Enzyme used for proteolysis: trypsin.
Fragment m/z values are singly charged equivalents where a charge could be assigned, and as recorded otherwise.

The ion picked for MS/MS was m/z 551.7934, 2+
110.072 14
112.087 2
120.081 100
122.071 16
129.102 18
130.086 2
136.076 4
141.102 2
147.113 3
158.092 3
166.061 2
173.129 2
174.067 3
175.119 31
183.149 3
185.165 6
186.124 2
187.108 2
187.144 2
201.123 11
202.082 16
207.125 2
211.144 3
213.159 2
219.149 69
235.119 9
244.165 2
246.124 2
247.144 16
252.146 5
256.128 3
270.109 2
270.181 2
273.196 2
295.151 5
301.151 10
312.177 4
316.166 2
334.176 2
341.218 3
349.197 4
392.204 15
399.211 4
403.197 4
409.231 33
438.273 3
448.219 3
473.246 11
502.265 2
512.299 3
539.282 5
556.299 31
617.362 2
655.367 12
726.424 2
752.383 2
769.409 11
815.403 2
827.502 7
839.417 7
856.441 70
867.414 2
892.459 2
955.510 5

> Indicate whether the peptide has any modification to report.
No modifications to list.

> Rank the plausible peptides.
FVSNVFPHR (confidence 0.99)

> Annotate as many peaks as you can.
imm(H) 110.072
imm(R-NH3) 112.087
imm(F) 120.081
y1-NH3 158.092
y1 175.119
int. VS 187.108
int. SN 202.082
int. PH-CO 207.125
a2 219.149
int. PH 235.119
b2 247.144
y2-NH3 295.151
int. VSN 301.151
y2 312.177
b3-H2O 316.166
b3 334.176
y3-NH3 392.204
y3 409.231
b4 448.219
y4 556.299
y5 655.367
y6-NH3 752.383
y6 769.409
y7-NH3 839.417
y7 856.441
y8 955.510

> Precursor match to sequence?
The deviation from the calculated m/z of 551.7933 is +0.3 ppm.